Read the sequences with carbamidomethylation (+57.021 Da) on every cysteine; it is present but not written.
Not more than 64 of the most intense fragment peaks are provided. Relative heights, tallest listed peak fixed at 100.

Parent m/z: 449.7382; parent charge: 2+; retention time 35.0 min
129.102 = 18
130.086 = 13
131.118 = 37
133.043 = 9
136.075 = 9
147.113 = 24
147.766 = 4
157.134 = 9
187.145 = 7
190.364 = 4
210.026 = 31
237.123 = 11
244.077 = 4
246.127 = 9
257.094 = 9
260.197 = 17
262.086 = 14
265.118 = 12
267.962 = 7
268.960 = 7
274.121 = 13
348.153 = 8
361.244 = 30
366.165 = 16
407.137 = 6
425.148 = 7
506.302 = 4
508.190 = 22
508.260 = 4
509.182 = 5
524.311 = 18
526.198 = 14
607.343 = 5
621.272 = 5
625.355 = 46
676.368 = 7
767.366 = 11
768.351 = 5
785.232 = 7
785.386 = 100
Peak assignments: 147.113 [y1], 260.197 [y2], 361.244 [y3], 524.311 [y4], 625.355 [y5], 785.386 [y6], 274.121 [b2], 129.102 [y1-18], 130.086 [y1-17], 506.302 [y4-18], 607.343 [y5-18], 621.272 [b5-18], 246.127 [a2], 237.123 [internal TY-28], 244.077 [internal CT-18], 262.086 [internal CT], 265.118 [internal TY], 348.153 [internal TYT-18], 366.165 [internal TYT], 407.137 [internal CTY-18], 425.148 [internal CTY], 526.198 [internal CTYT], 133.043 [immonium C(cam)], 136.075 [immonium Y]
Likeliest peptide: ICTYTLK, 0.99
Mods: only the fixed ones | Precursor error: -1.3 ppm | Matched intensity: 70% | Bond coverage: 6 of 6 | Measured neutral mass: 897.462 Da | Residues whose order the peaks leave open: none

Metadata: Cleavage enzyme: trypsin. Fragmentation: HCD; instrument: Q Exactive.